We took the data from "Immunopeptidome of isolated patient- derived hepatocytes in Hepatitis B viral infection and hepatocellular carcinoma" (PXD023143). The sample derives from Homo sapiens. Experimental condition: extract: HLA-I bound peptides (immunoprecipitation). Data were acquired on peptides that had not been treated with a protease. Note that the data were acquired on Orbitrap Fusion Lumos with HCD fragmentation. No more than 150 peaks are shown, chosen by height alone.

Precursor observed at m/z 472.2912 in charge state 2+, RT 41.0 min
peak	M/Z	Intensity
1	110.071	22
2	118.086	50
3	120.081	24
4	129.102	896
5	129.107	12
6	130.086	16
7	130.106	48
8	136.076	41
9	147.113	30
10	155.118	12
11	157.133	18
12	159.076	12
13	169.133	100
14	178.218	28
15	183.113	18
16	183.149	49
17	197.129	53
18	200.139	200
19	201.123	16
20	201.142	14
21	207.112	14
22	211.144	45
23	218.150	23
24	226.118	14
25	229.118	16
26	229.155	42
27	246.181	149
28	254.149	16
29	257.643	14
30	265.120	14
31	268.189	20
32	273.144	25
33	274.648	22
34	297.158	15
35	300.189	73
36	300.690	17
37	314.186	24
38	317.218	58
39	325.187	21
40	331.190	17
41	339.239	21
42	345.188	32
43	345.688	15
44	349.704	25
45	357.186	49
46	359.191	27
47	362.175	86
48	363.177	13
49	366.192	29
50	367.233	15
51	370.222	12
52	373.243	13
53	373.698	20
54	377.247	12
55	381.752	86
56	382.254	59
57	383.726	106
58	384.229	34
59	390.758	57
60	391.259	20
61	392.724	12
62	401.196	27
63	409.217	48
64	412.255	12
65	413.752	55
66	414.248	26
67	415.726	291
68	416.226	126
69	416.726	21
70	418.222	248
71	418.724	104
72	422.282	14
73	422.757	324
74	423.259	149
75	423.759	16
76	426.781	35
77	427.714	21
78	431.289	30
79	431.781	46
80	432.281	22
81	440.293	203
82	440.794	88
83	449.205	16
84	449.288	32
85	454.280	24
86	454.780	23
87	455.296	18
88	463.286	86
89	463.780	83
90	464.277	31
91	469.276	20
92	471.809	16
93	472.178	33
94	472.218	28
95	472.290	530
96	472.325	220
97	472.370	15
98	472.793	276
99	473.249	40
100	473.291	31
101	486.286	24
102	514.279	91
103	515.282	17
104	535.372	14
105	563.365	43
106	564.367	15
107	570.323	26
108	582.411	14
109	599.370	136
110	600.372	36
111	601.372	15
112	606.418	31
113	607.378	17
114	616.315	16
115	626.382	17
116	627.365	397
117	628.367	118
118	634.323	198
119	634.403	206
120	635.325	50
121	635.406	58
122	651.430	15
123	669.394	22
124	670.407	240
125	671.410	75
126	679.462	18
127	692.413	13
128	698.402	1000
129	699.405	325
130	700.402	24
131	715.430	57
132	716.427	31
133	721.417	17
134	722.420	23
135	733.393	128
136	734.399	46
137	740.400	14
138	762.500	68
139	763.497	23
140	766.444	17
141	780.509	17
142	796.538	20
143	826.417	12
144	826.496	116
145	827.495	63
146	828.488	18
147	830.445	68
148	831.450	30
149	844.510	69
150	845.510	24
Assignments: 118.086 y1; 246.181 y2; 317.218 y3; 796.538 y7; 401.196 b3; 514.279 b4; 257.643 b4(2+); 627.365 b5; 314.186 b5(2+); 698.402 b6; 349.704 b6(2+); 826.496 b7; 413.752 b7(2+); 229.155 y2-NH3; 300.189 y3-NH3; 563.365 b5-CH4SO; 634.403 b6-CH4SO; 762.500 b7-CH4SO; 486.286 a4; 599.370 a5; 670.407 a6; 440.293 precursor-CH4SO(2+); 463.286 precursor-H2O(2+); 463.780 precursor-NH3(2+); 472.290 precursor(2+); 679.462 internal PRLIAK; 440.794 precursor-CH4SO(2+) 13C; 464.277 precursor-NH3(2+) 13C; 472.793 precursor(2+) 13C; 473.291 precursor(2+) 13C2; 515.282 b4 13C; 564.367 b5-CH4SO 13C; 600.372 a5 13C; 601.372 a5 13C2; 628.367 b5 13C; 635.406 b6-CH4SO 13C; 671.410 a6 13C; 699.405 b6 13C; 700.402 b6 13C2; 763.497 b7-CH4SO 13C; 827.495 b7 13C
Proposed peptides:
- M[Oxidation]PRLIAKV: 99%
Modifications: oxidation on M1
Calculated mass: 942.5685 Da
Intensity explained: 47%
Backbone bonds with an ion: 6 of 7
From protein: Eukaryotic translation initiation factor 5 (EIF5, P55010)
Location: 18-25
Order taken from the database: P2-R3